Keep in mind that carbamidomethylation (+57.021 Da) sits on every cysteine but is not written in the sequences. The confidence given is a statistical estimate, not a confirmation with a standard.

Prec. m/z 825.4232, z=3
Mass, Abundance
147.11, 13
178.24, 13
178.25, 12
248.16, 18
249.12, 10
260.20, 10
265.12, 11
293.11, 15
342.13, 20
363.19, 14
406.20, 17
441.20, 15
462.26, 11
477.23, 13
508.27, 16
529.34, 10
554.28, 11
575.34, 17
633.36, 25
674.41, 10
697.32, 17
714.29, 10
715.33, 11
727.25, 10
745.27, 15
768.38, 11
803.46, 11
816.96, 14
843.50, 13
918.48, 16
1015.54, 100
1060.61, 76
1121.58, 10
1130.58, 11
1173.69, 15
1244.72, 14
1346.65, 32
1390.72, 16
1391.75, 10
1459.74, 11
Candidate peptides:
1) KLYDLPIDGDSELPDEVLVDTK (99%)
Theoretical neutral mass: 2473.2476 Da; Intensity explained: 52%; Protein's organism: Caenorhabditis elegans; Precursor neutral mass: 2473.248 Da
Assigned peaks:
  147.11 y1+
  248.16 y2+
  342.13 int(PDE)
  363.19 y3+
  441.20 int(PDEV)
  462.26 y4+
  508.27 b9++
  554.28 int(PDEVL)
  575.34 y5+
  633.36 b5+
  674.41 y6+
  803.46 y7+
  843.50 b7+
  918.48 y8+
  1015.54 b9+
  1130.58 b10+
  1346.65 b12+
  1459.74 b13+

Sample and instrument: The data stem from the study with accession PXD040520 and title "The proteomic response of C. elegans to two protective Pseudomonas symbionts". In terms of species, the sample is from Caenorhabditis elegans. The enzyme used for digestion was trypsin. How were the spectra acquired? On Orbitrap Fusion Lumos, using HCD.